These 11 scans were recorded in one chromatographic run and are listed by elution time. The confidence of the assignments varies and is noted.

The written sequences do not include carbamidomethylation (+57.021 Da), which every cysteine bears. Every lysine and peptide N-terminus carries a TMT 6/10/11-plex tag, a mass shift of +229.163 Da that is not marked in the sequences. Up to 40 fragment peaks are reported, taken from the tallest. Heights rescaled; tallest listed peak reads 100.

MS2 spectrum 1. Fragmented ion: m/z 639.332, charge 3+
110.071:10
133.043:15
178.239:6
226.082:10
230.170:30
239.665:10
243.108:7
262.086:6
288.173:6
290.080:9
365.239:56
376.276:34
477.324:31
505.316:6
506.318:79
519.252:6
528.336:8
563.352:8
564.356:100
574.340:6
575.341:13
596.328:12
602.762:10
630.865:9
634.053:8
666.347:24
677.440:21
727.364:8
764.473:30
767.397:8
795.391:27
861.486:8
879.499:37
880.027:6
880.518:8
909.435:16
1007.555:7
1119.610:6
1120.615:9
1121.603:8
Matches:
* YICENQDSISTK (0.99)
Molecular formula: C76[13C]8H136N18[15N]2O28S
Monoisotopic mass: 1914.9763 Da
Matched intensity: 77%
Measured neutral mass: 1914.974 Da
Residues whose order the peaks leave open: Y1-I2
Annotated peaks:
- y1 +K, 376.276
- y2 +T, 477.324
- y3 +S, 564.356
- y4 +I, 677.440
- y5 +S, 764.473
- y6 +D, 879.499
- y7 +Q, 1007.555
- y8 +N, 1121.603
- b2 +YI, 506.318
- b3 +C, 666.347
- b4 +E, 795.391
- b5 +N, 909.435
- y6-H2O, 861.486
- a1, 365.239
- a4, 767.397
- int NQ, 243.108
- int CE-CO, 262.086
- int CE, 290.080
- immonium C(cam), 133.043
- tag ion, 230.170

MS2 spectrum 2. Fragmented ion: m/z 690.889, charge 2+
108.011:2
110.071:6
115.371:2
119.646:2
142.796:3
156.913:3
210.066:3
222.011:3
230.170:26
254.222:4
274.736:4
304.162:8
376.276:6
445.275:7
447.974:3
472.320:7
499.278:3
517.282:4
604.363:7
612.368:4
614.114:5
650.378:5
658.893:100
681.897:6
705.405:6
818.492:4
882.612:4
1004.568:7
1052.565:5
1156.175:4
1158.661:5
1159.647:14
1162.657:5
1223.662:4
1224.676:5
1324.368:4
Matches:
* M(ox)WITNGGK (0.90)
Molecular formula: C56[13C]8H103N13[15N]2O16S
Monoisotopic mass: 1379.7637 Da
Matched intensity: 57%
Measured neutral mass: 1379.763 Da
Residues whose order the peaks leave open: N5-G7
Annotated peaks:
- y1 +K, 376.276
- y4 +NGG, 604.363
- y5 +T, 705.405
- y6 +I, 818.492
- y7 +W, 1004.568
- b3-CH4SO, 612.368
- precursor-CH4SO++, 658.893
- precursor-H2O++, 681.897
- tag ion, 230.170

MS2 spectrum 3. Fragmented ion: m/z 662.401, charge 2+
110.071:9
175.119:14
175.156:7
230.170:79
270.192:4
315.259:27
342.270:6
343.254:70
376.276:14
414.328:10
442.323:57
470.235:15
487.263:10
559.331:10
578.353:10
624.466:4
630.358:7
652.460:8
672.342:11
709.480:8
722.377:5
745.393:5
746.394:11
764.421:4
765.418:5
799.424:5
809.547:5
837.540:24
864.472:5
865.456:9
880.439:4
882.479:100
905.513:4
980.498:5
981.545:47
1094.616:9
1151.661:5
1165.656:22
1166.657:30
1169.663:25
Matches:
* IVPIGQPSQR (0.99)
Molecular formula: C56[13C]4H103N16[15N]O16
Monoisotopic mass: 1322.7873 Da
Matched intensity: 71%
Measured neutral mass: 1322.787 Da
Residues whose order the peaks leave open: P3-I4, P7-Q9
Annotated peaks:
- y1 +R, 175.119
- y4 +PSQ, 487.263
- y6 +GQ, 672.342
- y8 +PI, 882.479
- y9 +V, 981.545
- b1 +I, 343.254
- b2 +V, 442.323
- b4 +PI, 652.460
- b5 +G, 709.480
- b6 +Q, 837.540
- y4-NH3, 470.235
- y8-H2O, 864.472
- y8-NH3, 865.456
- a1, 315.259
- a2, 414.328
- a4, 624.466
- a6, 809.547
- tag ion, 230.170
Probably mixed in: LTDADAMK, 2+, precursor 661.87. Ions: y1 376.276, b3 559.331, y3 578.353, b5 745.393, y5 764.421, y7 980.498

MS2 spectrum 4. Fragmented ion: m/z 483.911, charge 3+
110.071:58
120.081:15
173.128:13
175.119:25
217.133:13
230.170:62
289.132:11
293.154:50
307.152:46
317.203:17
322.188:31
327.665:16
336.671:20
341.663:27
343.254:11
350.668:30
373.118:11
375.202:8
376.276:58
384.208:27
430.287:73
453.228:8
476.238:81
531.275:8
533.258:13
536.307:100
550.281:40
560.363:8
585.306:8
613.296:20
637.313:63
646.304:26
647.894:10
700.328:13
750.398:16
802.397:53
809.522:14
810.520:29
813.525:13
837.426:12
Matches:
* MDHSISPFMR (0.99)
Molecular formula: C60[13C]4H101N16[15N]O17S2
Monoisotopic mass: 1448.7107 Da
Matched intensity: 47%
Measured neutral mass: 1448.711 Da
Residues whose order the peaks leave open: M1-D2, F8-M9
Annotated peaks:
- y1 +R, 175.119
- y3 +FM, 453.228
- y4 +P, 550.281
- y5 +S, 637.313
- y6 +I, 750.398
- y7 +S, 837.426
- b2 +MD, 476.238
- b3 +H, 613.296
- b3++, 307.152
- b4 +S, 700.328
- b4++, 350.668
- y2-NH3, 289.132
- y4-NH3, 533.258
- b4-H2O++, 341.663
- a3, 585.306
- immonium H, 110.071
- immonium F, 120.081
- tag ion, 230.170

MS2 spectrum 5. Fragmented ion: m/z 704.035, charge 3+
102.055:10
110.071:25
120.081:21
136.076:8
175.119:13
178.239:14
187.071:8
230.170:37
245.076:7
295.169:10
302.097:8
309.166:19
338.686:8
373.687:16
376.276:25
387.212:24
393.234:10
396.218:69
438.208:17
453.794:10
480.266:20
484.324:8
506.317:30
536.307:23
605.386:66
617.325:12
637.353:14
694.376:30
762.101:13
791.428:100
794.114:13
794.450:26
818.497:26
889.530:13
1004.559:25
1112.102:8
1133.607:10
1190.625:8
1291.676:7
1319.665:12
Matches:
* YLVVNADEGEPGTCK (0.99)
Molecular formula: C86[13C]8H150N20[15N]2O30S
Monoisotopic mass: 2109.0818 Da
Matched intensity: 70%
Measured neutral mass: 2109.083 Da
Residues whose order the peaks leave open: V4-N5
Annotated peaks:
- y1 +K, 376.276
- y2 +C, 536.307
- y3 +T, 637.353
- y4 +G, 694.376
- y5 +P, 791.428
- y5++, 396.218
- b1 +Y, 393.234
- b2 +L, 506.317
- b3 +V, 605.386
- b5 +VN, 818.497
- b6 +A, 889.530
- b7 +D, 1004.559
- b8 +E, 1133.607
- b9 +G, 1190.625
- b10 +E, 1319.665
- y4-H2O++, 338.686
- y5-H2O++, 387.212
- a10, 1291.676
- int AD, 187.071
- int DE, 245.076
- int DEG, 302.097
- immonium E, 102.055
- immonium Y, 136.076
- tag ion, 230.170

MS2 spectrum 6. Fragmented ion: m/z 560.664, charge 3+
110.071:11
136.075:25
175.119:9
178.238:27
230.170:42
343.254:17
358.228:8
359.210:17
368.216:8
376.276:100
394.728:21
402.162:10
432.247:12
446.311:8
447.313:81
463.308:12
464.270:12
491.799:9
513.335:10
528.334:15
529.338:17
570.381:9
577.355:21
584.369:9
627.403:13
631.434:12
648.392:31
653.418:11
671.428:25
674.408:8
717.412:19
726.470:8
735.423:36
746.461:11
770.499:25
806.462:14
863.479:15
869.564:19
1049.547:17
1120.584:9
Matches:
* AYIASAGADALAK (0.99)
Molecular formula: C70[13C]8H128N16[15N]2O22
Monoisotopic mass: 1678.9660 Da
Matched intensity: 57%
Measured neutral mass: 1678.970 Da
Residues whose order the peaks leave open: A1-Y2
Annotated peaks:
- y1 +K, 376.276
- y2 +A, 447.313
- y4 +AL, 631.434
- y5 +D, 746.461
- b2 +AY, 464.270
- b3 +I, 577.355
- b4 +A, 648.392
- b5 +S, 735.423
- b6 +A, 806.462
- b7 +G, 863.479
- b9 +AD, 1049.547
- b10 +A, 1120.584
- b5-H2O, 717.412
- immonium Y, 136.075
- tag ion, 230.170

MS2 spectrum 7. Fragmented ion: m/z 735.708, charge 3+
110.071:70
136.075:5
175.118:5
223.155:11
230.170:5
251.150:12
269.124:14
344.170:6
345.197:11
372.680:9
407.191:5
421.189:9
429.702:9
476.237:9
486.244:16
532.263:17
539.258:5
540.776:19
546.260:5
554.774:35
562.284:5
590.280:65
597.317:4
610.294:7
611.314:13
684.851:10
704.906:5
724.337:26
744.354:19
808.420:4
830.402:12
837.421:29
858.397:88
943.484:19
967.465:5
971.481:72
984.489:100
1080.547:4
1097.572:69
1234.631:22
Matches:
* DMNPGNLHLFINAYNSR (0.99)
Molecular formula: C94[13C]4H150N27[15N]O28S
Monoisotopic mass: 2204.1000 Da
Matched intensity: 91%
Measured neutral mass: 2204.102 Da
Residues whose order the peaks leave open: P4-G5, Y14-S16
Annotated peaks:
- y1 +R, 175.118
- y4 +YNS, 539.258
- y5 +A, 610.294
- y6 +N, 724.337
- y7 +I, 837.421
- y8 +F, 984.489
- y9 +L, 1097.572
- y10 +H, 1234.631
- y14++, 808.420
- b1 +D, 345.197
- b2 +M, 476.237
- b3 +N, 590.280
- b5 +PG, 744.354
- b6 +N, 858.397
- b7 +L, 971.481
- b8++ +H, 554.774
- b9++ +L, 611.314
- b10++ +F, 684.851
- y8-NH3, 967.465
- y9-NH3, 1080.547
- y9-NH3++, 540.776
- b8-NH3++, 546.260
- a3, 562.284
- a6, 830.402
- a7, 943.484
- int LH-CO, 223.155
- int LH, 251.150
- int NPG, 269.124
- immonium H, 110.071
- immonium Y, 136.075
- tag ion, 230.170

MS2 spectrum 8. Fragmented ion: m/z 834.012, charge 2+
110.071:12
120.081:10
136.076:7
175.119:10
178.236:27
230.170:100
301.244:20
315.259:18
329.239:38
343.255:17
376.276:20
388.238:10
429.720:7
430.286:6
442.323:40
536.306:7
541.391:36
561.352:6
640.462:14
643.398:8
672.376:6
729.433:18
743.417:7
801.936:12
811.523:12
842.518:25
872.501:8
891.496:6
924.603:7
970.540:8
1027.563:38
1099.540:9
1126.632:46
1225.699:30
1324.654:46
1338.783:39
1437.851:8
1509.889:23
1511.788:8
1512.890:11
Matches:
* VLVVGGGIAGLGAAQR (0.99)
Molecular formula: C71[13C]4H132N21[15N]O20
Monoisotopic mass: 1666.0093 Da
Matched intensity: 58%
Measured neutral mass: 1666.009 Da
Residues whose order the peaks leave open: G10-Q15
Annotated peaks:
- y1 +R, 175.119
- y7, 672.376
- y8 +A, 743.417
- y11 +GGI, 970.540
- y12 +G, 1027.563
- y13 +V, 1126.632
- y14 +V, 1225.699
- y15 +L, 1338.783
- b1 +V, 329.239
- b2 +L, 442.323
- b3 +V, 541.391
- b4 +V, 640.462
- b7 +GGG, 811.523
- b8 +I, 924.603
- a1, 301.244
- tag ion, 230.170

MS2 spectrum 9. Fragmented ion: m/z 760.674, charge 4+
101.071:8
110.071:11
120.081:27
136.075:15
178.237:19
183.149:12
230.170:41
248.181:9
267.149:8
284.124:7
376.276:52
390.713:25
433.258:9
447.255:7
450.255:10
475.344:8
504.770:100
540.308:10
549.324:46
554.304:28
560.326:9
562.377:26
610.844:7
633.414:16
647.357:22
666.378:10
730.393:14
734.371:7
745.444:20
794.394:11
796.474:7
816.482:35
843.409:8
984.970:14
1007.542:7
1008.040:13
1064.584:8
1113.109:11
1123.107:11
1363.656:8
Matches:
* GYVPVAPICTDKINAADYASVK (0.90)
Molecular formula: C129[13C]12H226N29[15N]3O39S
Monoisotopic mass: 3038.6719 Da
Matched intensity: 43%
Measured neutral mass: 3038.667 Da
Residues whose order the peaks leave open: G1-Y2, P4-V5, P7-I8, C9-D17
Annotated peaks:
- y1 +K, 376.276
- y2 +V, 475.344
- y3 +S, 562.377
- y4 +A, 633.414
- y5 +Y, 796.474
- y14++, 1007.542
- b2 +GY, 450.255
- b3 +V, 549.324
- b5 +PV, 745.444
- b6 +A, 816.482
- y6-H2O++, 447.255
- int CTDK, 734.371
- immonium Y, 136.075
- tag ion, 230.170
- y14++ isotope, 1008.040

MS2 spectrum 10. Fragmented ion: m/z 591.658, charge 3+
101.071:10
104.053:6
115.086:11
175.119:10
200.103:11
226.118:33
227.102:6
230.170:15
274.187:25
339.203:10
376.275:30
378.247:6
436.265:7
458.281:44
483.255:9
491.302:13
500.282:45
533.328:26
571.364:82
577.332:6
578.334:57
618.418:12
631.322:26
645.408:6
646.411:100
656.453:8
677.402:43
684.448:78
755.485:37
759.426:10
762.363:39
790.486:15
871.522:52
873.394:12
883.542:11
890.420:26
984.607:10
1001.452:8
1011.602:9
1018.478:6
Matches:
* LDLIAQQMMPEVR (0.99)
Molecular formula: C74[13C]4H134N19[15N]O22S2
Monoisotopic mass: 1771.9528 Da
Matched intensity: 54%
Measured neutral mass: 1771.952 Da
Residues whose order the peaks leave open: L1-D2, P10-E11
Annotated peaks:
- y1 +R, 175.119
- y2 +V, 274.187
- y4 +PE, 500.282
- y5 +M, 631.322
- y6 +M, 762.363
- y7 +Q, 890.420
- y8 +Q, 1018.478
- b2 +LD, 458.281
- b3 +L, 571.364
- b4 +I, 684.448
- b5 +A, 755.485
- b6 +Q, 883.542
- b7 +Q, 1011.602
- y4-NH3, 483.255
- y7-NH3, 873.394
- y8-NH3, 1001.452
- a4, 656.453
- int AQ, 200.103
- int PE, 227.102
- immonium Q, 101.071
- immonium M, 104.053
- tag ion, 230.170
Probably mixed in: FVGIPQLLVSDK, 3+, precursor 592.03. Ions: y1 376.275, y2 491.302, b3 533.328, y3 578.334, b4 646.411, y4 677.402, y5 790.486, b6 871.522, b7 984.607

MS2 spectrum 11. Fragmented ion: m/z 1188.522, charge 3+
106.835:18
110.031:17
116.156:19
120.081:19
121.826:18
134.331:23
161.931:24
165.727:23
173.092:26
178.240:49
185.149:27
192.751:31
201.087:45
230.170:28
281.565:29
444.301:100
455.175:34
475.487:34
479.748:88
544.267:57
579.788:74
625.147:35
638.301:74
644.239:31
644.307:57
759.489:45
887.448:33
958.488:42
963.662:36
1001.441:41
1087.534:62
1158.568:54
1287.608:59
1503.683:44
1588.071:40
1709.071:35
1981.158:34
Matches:
* LTPGCEAEAEAEAMCFFVQQFTDM(ox)EHNR (0.45)
* LTPGCEAEAEAEAM(ox)CFFVQQFTDMEHNR (0.15)
Too few site-determining ions to place the modification firmly.
Measured neutral mass: 3562.544 Da
Annotated peaks, taking the likeliest candidate:
- b2 +LT, 444.301
- b6, 887.448
- b7 +A, 958.488
- b8 +E, 1087.534
- b9 +A, 1158.568
- b10 +E, 1287.608
- y5-CH4SO, 638.301
- y8-CH4SO, 1001.441
- int CFF, 455.175
- immonium F, 120.081
- tag ion, 230.170

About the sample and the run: Species: Felis catus. Sample details: material: kidney medulla. Proteins were subjected to digestion with trypsin. Instrument for these spectra: Orbitrap Fusion Lumos.